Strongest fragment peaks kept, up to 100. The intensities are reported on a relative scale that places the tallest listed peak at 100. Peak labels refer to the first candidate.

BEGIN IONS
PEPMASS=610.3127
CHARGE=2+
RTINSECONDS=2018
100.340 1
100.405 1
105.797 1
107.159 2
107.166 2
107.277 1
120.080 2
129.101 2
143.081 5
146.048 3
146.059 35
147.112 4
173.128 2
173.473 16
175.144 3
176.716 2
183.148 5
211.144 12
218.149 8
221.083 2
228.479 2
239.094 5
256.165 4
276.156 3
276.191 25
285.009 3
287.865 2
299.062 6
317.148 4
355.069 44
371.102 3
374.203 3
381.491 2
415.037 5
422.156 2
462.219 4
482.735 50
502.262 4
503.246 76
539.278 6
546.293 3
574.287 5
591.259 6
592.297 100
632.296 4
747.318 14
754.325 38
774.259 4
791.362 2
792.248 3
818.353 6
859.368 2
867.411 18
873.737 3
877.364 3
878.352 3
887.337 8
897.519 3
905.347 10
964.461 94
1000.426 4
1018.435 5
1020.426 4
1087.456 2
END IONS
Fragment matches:
129.101  y1-18
143.081  b2
147.112  y1
218.149  y2
256.165  b3
422.156  int. YEE
462.219  y4
482.735  y8(2+)
503.246  int. PLYE
539.278  y9(2+)
591.259  y5
632.296  int. PLYEE
747.318  int. PLYEED
754.325  y6
867.411  y7
964.461  y8
Proposed peptides: {"AALPLYEEDAK": "high"}
Chemical formula: C55H86N12O19; Calculated monoisotopic mass: 1218.6132 Da; Error: -1.9 ppm; Matched intensity: 47%; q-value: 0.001; Source protein: Eukaryotic translation initiation factor 3 subunit A (tif301, B6K0R9); Measured neutral mass: 1218.611 Da

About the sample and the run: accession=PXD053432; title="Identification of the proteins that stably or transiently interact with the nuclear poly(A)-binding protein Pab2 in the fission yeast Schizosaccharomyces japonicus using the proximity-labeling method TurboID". Origin (species): Schizosaccharomyces japonicus. Cells lysed in RIPA buffer; biotinylated proteins captured on streptavidin beads, trypsin-digested, desalted on SOLAµ plates; label-free nanoLC-MS/MS (Easy-nLC 1200, 60-min C18 gradient) on Orbitrap Fusion; MaxQuant search. Experimental condition: material: vegetative cells; genotype: Pab2-TurboID fusion; treatment: bait: Pab2-TurboID proximity labeling; extract: streptavidin enrichment of biotinylated proteins. Proteolysis was carried out with trypsin. Acquired on Orbitrap Fusion with HCD.